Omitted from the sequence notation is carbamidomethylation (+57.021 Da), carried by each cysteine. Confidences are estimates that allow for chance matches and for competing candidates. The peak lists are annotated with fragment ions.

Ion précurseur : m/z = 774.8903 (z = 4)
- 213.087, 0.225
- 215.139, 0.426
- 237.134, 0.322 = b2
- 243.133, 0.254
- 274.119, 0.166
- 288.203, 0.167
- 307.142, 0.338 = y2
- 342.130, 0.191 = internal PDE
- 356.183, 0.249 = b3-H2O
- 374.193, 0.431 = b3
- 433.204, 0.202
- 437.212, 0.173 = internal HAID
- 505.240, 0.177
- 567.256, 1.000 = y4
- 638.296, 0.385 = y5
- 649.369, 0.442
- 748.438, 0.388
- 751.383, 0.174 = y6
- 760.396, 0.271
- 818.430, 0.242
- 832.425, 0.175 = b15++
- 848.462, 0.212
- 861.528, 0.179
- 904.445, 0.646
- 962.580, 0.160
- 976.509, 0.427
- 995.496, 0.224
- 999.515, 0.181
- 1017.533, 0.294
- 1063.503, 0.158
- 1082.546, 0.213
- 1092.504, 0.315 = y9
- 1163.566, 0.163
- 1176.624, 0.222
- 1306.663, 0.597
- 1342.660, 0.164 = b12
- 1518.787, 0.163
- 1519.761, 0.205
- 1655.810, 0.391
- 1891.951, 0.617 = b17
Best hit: VHHPNLSVSSFHIHAIDIPDELAPYCK, 0.90
Molecular formula: C140H210N38O40S
Precursor error: +1.1 ppm
Bonds covered: 10 of 26
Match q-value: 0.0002
From protein: Fragile X related 1, frx1 (G4VBN1)
Neutral mass: 3095.532 Da

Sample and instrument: Organism(s): Schistosoma mansoni. Sample conditions: material: male posterior third (back end); time: adult, 45 days after mouse infection; sex: male. Peptides were produced with trypsin as the protease.